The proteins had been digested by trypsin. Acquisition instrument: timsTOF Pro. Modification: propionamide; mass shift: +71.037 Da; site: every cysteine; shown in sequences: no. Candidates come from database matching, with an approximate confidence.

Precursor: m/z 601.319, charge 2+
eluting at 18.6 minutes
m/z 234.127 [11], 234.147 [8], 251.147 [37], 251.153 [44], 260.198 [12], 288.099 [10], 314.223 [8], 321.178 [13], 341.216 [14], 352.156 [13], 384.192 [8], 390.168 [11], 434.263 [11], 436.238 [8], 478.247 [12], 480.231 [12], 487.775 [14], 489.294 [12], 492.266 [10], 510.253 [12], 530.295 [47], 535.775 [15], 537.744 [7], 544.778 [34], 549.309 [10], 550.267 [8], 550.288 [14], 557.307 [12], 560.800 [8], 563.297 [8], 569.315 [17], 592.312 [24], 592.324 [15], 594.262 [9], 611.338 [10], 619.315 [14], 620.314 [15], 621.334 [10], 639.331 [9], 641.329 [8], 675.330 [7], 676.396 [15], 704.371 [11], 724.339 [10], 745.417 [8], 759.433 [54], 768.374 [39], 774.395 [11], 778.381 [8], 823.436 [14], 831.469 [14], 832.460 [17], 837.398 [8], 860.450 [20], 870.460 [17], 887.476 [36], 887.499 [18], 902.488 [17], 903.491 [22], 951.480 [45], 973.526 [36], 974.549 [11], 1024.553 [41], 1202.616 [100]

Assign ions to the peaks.
y2 234.147 | y3 321.178 | y4 434.263 | y6 676.396 | y7 823.436 | y8 951.480 | y9^2 544.778 | b2 251.153 | b5 639.331 | b6 768.374 | y7-64 759.433 | y9-64 1024.553 | y9-18^2 535.775 | a5 611.338 | precursor-18^2 592.312

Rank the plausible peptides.
1. LHQM(+15.99)IELSSK: near certain, 99%